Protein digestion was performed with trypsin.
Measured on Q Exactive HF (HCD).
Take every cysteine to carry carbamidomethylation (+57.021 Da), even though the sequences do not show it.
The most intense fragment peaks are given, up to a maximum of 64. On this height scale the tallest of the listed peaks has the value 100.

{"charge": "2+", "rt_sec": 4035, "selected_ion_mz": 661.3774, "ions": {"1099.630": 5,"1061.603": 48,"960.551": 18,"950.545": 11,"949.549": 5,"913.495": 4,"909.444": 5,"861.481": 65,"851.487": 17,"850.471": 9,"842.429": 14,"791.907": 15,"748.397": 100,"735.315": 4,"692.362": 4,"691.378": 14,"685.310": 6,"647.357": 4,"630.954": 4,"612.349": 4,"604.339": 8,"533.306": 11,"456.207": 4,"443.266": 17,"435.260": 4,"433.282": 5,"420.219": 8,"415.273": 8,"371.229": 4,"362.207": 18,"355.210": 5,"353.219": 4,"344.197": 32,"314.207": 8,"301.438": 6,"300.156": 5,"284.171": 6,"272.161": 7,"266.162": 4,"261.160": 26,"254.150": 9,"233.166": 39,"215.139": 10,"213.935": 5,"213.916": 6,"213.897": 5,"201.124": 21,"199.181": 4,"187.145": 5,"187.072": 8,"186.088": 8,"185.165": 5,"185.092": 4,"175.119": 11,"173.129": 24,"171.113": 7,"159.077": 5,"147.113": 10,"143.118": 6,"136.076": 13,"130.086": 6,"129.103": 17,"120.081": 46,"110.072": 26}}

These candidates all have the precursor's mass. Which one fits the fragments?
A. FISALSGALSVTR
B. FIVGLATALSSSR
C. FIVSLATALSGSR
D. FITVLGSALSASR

Answer: D

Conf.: 0.99
Annotation:
m/z 748.397: y8
m/z 861.481: y9
m/z 1061.603: y11
m/z 120.081: imm(F)
m/z 233.166: a2
m/z 344.197: b3-H2O
m/z 261.160: b2
m/z 173.129: internal TV-CO
m/z 201.124: internal TV
m/z 362.207: b3
m/z 960.551: y10
m/z 443.266: b4-H2O
m/z 691.378: y7
m/z 533.306: y5
m/z 175.119: y1
m/z 215.139: internal IT
m/z 254.150: internal SAL-H2O
m/z 420.219: y4
m/z 604.339: y6
m/z 314.207: internal ITV
m/z 272.161: internal SAL
m/z 171.113: internal LG
m/z 143.118: internal LG-CO
m/z 187.145: internal IT-CO
m/z 159.077: internal SA
m/z 371.229: internal TVLG
Looks chimeric with: ADLTGMTGHGGLFLSAVAHK/3 at m/z 661.67, with y1 147.113, b2 187.072, y2 284.171, b3 300.156, y3 355.210, y6 612.349, y11 1099.630